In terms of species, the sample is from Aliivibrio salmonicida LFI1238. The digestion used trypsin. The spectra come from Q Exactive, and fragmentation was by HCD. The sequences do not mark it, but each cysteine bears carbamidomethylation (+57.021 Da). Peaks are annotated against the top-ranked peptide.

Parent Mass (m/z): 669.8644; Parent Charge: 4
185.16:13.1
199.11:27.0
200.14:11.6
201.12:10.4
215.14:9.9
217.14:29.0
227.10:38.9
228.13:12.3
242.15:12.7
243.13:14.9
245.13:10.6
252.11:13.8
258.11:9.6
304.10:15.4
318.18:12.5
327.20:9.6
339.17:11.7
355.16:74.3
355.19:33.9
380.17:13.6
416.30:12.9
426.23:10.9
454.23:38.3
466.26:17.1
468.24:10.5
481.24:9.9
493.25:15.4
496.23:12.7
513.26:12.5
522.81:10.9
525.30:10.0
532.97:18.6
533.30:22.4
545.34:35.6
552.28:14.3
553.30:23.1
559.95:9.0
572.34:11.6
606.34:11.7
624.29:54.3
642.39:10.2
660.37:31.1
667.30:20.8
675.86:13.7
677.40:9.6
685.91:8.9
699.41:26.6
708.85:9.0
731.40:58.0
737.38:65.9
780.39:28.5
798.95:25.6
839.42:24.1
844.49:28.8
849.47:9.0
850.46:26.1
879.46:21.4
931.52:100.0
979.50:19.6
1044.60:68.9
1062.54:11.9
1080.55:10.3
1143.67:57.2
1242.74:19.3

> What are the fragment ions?
416.30 = y3 | 545.34 = y4 | 660.37 = y5 | 731.40 = y6 | 844.49 = y7 | 931.52 = y8 | 466.26 = y8^2 | 1044.60 = y9 | 522.81 = y9^2 | 1143.67 = y10 | 572.34 = y10^2 | 1242.74 = y11 | 685.91 = y12^2 | 798.95 = y14^2 | 532.97 = y14^3 | 849.47 = y15^2 | 245.13 = b2 | 496.23 = b4 | 624.29 = b5 | 737.38 = b6 | 850.46 = b7 | 979.50 = b8 | 1080.55 = b9 | 200.14 = y3-NH3^2 | 677.40 = y12-NH3^2 | 1062.54 = b9-H2O | 708.85 = b12-H2O^2 | 217.14 = a2 | 468.24 = a4 | 199.11 = int(TP) | 201.12 = int(IS) | 215.14 = int(LE-CO) | 227.10 = int(PE) | 228.13 = int(IN) | 242.15 = int(QI) | 243.13 = int(LE) | 252.11 = int(NH) | 258.11 = int(EQ) | 327.20 = int(QVV) | 355.16 = int(PEQ) | 380.17 = int(NHQ) | 454.23 = int(PEQV) | 493.25 = int(INHQ) | 553.30 = int(PEQVV) | 533.30 = y14^3 13C

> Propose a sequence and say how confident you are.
{"MINHQILETPEQVVISLADELKR": "99%"}